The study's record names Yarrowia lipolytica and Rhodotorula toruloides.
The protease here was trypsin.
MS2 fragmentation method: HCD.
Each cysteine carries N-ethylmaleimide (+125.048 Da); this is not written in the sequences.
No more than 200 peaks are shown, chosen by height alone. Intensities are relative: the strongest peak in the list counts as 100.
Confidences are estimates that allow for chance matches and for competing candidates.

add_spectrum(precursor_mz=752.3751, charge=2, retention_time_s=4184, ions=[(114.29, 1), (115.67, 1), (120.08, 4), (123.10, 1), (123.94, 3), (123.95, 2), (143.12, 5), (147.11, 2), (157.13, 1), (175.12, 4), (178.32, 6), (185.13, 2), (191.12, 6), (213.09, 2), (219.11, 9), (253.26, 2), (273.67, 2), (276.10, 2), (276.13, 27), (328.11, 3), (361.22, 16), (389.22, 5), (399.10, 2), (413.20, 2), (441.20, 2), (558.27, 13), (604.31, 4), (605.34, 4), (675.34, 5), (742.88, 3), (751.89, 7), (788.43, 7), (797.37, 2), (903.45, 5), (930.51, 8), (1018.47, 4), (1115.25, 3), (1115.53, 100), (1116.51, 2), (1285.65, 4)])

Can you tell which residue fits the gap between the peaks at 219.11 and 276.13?
Gap of 57.02 observed, consistent with residue mass 57.02 for glycine (G).

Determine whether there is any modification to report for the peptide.
The answer is no.

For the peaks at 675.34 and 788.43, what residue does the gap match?
The residue matching the gap of 113.09 is leucine or isoleucine (L/I), residue mass 113.08.

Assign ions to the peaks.
y1 = 175.12, y5 = 604.31, y6 = 675.34, y7 = 788.43, y8 = 903.45, y9 = 1018.47, y10 2+ = 558.27, y12 = 1285.65, b2 = 219.11, b3 = 276.13, b4 = 389.22, b11 = 1115.53, a2 = 191.12, a4 = 361.22, int IA-CO = 157.13, int IA = 185.13, int PD = 213.09, int PDD = 328.11, int IPDD = 441.20, imm F = 120.08

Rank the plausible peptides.
AFGIPDDIASQVDR [0.99]

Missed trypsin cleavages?
No site was missed.

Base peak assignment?
Assignment for m/z 1115.53: b11, i.e. the first 11 residues (AFGIPDDIASQ), charge 1+.

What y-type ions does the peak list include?
y1, y5, y6, y7, y8, y9, y10 and y12.